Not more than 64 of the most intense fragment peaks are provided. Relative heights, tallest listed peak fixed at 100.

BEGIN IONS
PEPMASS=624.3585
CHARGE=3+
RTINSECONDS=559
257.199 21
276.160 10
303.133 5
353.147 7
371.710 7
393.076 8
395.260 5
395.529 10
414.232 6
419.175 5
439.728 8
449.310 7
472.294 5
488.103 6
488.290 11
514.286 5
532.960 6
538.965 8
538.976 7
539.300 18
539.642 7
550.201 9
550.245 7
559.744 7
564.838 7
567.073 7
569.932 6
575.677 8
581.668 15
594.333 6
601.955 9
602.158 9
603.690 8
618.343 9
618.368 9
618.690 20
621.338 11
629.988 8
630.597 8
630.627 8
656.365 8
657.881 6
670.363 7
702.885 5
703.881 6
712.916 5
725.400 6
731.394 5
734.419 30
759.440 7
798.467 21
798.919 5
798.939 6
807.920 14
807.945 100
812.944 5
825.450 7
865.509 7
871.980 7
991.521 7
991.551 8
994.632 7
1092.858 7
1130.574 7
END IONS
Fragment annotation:
mz,ion
276.160,y2
439.728,y7++
991.521,y8
621.338,y10++
702.885,y11++
807.945,y13++
538.965,y13+++
871.980,y14++
581.668,y14+++
257.199,b2
798.467,b13++
798.939,y13-H2O++
618.368,precursor-H2O+++
618.690,precursor-NH3+++
Proposed sequence: KKPLYLHLHQSLHKE (90%)
Molecular formula: C87H139N25O21 | Calculated mass: 1870.0577 Da | Precursor error: -2.2 ppm | Bond coverage: 7 of 14 | Species: Mus musculus | Measured neutral mass: 1870.054 Da | Residues the ladder does not order: P3-L4, L6-H7, H9-H13, K14-E15

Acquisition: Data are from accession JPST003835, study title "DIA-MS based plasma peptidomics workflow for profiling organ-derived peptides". The sample was obtained from Mus musculus. Experimental condition: material: liver; extract: endogenous peptide extract. Digestion protocol: none (no protease). Measured on timsTOF HT.